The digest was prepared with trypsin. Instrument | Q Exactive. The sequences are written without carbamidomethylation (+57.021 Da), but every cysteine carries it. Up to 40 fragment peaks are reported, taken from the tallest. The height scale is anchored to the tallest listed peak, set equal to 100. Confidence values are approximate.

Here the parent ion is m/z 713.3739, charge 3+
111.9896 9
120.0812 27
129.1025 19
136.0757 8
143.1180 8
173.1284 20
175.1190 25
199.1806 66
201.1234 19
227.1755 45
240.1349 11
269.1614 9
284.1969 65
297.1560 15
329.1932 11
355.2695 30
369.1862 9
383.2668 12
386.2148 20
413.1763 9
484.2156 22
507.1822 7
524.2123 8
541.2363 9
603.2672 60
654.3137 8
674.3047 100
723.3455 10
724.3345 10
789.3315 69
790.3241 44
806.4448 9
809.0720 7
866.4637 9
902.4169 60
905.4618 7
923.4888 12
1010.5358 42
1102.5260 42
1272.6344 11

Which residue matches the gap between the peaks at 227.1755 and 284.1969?
Peak-to-peak difference 57.0214; matches glycine (G), residue mass 57.0215.

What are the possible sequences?
IIGVPSNNAGISILDAGCGPGR, probability 99%

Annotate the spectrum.
  175.1190 y1 +R
  329.1932 y3 +PG
  386.2148 y4 +G
  603.2672 y6 +GC
  674.3047 y7 +A
  789.3315 y8 +D
  902.4169 y9 +L
  1102.5260 y11 +SI
  1272.6344 y13 +GI
  227.1755 b2 +II
  284.1969 b3 +G
  383.2668 b4 +V
  923.4888 b10
  369.1862 y4-17
  199.1806 a2
  355.2695 a4
  173.1284 internal IS-28
  201.1234 internal IS
  413.1763 internal PSNN
  484.2156 internal PSNNA
  541.2363 internal PSNNAG